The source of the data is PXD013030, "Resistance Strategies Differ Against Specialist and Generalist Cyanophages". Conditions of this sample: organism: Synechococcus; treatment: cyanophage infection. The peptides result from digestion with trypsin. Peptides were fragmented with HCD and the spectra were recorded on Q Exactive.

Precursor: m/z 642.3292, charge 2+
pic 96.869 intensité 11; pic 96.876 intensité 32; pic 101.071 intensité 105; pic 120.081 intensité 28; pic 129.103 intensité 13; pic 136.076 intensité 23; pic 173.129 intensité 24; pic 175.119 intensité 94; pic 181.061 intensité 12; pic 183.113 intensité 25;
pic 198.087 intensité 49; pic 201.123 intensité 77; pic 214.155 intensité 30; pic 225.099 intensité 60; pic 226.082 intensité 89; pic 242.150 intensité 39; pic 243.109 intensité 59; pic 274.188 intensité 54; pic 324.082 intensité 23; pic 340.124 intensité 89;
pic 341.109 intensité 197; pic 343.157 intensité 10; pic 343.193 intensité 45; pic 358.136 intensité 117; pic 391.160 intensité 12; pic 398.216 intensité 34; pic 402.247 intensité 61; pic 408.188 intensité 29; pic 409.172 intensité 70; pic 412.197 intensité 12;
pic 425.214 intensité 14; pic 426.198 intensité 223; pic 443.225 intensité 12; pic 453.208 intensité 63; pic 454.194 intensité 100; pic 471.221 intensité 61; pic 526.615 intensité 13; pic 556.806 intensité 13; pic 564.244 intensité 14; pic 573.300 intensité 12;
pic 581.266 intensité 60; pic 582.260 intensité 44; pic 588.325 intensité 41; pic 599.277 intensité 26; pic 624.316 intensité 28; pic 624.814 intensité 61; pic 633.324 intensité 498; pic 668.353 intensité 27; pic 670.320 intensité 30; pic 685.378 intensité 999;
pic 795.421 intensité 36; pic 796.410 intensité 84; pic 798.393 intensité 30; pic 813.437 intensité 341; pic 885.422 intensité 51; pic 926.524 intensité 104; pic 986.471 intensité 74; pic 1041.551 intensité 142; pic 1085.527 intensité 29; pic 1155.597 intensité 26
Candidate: QNDIQPWQVR [0.99]
Modifications: none
Elemental formula: C56H86N18O17
Calculated monoisotopic mass: 1282.6418 Da
Matched intensity: 76%
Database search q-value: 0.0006
Neutral mass: 1282.644 Da
Labelled peaks: 101.071 = a(1), 175.119 = y(1), 214.155 = IQ-CO internal, 225.099 = b(2)-H2O, 226.082 = b(2)-NH3, 242.150 = IQ internal, 243.109 = b(2), 274.188 = y(2), 340.124 = b(3)-H2O, 341.109 = b(3)-NH3, 343.193 = y(5)++, 358.136 = b(3), 402.247 = y(3), 412.197 = QPW internal, 443.225 = a(4), 453.208 = b(4)-H2O, 454.194 = b(4)-NH3, 471.221 = b(4), 581.266 = b(5)-H2O, 588.325 = y(4), 599.277 = b(5), 633.324 = precursor-H2O++, 668.353 = y(5)-NH3, 685.378 = y(5), 796.410 = y(6)-NH3, 813.437 = y(6), 926.524 = y(7), 1041.551 = y(8), 1155.597 = y(9)